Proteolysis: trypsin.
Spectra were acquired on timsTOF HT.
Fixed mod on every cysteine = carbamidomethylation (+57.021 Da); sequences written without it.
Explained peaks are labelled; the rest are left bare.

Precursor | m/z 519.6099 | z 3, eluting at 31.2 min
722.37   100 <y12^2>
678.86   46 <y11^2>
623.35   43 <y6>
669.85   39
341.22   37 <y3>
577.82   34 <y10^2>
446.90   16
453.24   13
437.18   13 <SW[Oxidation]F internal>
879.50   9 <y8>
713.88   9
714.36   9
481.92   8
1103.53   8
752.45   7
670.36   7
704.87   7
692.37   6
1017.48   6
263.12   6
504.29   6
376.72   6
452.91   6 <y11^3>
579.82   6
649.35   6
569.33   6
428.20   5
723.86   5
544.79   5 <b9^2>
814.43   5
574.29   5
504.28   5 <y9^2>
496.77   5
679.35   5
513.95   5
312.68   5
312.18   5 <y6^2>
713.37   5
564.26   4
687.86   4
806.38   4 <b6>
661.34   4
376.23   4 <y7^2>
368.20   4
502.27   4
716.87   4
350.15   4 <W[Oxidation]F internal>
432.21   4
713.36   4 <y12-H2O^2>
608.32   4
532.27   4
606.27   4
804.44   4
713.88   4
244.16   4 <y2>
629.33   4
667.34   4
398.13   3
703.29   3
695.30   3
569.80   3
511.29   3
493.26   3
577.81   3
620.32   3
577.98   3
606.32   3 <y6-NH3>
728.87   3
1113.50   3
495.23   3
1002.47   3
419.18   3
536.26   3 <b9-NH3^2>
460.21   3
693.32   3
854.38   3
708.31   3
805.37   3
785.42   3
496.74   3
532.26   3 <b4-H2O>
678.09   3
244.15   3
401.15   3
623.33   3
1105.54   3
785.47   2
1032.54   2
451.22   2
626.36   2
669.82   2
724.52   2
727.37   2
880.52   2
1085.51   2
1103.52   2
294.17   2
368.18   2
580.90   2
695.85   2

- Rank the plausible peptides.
  LSW[Oxidation]FQQKPGQPPK
Match probability: 90%
Other contenders: n/a